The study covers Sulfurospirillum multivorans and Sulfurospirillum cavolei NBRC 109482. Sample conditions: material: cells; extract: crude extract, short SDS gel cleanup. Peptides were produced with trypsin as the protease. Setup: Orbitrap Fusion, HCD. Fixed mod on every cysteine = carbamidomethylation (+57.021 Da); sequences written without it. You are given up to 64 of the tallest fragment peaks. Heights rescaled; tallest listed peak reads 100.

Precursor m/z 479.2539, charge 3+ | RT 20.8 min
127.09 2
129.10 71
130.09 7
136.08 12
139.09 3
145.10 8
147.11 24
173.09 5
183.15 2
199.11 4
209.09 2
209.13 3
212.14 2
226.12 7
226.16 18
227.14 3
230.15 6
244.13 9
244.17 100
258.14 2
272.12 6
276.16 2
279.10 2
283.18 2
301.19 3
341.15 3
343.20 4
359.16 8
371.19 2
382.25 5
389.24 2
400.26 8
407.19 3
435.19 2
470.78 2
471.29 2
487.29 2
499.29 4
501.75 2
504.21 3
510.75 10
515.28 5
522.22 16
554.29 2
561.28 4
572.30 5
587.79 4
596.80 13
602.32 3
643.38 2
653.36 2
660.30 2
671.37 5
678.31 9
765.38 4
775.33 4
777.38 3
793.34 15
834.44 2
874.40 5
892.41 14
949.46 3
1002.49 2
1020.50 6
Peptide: ATKVDGVYDKDPK (confidence 0.99)
Molecular formula: C63H102N16O22
Monoisotopic mass: 1434.7355 Da
Error: +3.1 ppm
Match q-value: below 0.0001
Order taken from the database: A1-T2, K10-D11
Ion assignments: 147.11 (y1+) | 244.17 (y2+) | 487.29 (y4+) | 602.32 (y5+) | 765.38 (y6+) | 173.09 (b2+) | 301.19 (b3+) | 400.26 (b4+) | 515.28 (b5+) | 258.14 (b5++) | 572.30 (b6+) | 671.37 (b7+) | 834.44 (b8+) | 949.46 (b9+) | 596.80 (b11++) | 129.10 (y1-H2O+) | 130.09 (y1-NH3+) | 226.16 (y2-H2O+) | 227.14 (y2-NH3+) | 283.18 (b3-H2O+) | 382.25 (b4-H2O+) | 554.29 (b6-H2O+) | 653.36 (b7-H2O+) | 587.79 (b11-H2O++) | 145.10 (a2+) | 643.38 (a7+) | 212.14 (TK-H2O internal) | 230.15 (TK internal) | 244.13 (DK internal) | 272.12 (VDG internal) | 279.10 (YD internal) | 343.20 (KVD internal) | 359.16 (DKD internal) | 371.19 (VDGV internal) | 407.19 (YDK internal) | 435.19 (DGVY internal) | 522.22 (YDKD internal) | 136.08 (immonium Y)